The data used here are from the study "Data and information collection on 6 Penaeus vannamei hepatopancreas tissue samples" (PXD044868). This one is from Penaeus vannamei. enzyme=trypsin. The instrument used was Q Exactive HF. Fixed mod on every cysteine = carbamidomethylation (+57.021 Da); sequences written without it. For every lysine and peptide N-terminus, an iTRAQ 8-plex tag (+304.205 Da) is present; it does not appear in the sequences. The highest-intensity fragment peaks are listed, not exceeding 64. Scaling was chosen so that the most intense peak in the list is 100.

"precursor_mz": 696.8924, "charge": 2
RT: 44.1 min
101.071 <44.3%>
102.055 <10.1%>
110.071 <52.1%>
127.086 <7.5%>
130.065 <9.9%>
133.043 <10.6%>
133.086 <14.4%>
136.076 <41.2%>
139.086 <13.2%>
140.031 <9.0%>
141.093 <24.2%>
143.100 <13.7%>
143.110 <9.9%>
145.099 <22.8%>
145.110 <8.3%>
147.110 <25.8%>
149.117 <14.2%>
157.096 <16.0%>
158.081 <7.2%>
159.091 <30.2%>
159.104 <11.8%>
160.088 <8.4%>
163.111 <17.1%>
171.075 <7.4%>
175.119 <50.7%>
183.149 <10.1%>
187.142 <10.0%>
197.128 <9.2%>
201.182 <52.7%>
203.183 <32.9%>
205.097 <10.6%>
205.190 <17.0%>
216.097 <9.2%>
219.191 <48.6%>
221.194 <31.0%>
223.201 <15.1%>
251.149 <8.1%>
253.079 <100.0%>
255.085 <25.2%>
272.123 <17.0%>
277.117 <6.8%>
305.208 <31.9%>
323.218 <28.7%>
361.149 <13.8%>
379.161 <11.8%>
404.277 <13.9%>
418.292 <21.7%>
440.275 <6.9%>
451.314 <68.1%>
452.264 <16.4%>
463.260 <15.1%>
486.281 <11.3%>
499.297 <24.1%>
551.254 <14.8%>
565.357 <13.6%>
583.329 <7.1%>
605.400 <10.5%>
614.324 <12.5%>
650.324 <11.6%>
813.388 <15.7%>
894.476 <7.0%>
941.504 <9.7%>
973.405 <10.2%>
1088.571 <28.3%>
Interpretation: FVLDDNPIR
Chance of being right: 60%
Precursor neutral mass: 1391.770 Da
Assignments: 175.119 y1, 499.297 y4, 614.324 y5, 894.476 b5, 941.504 y8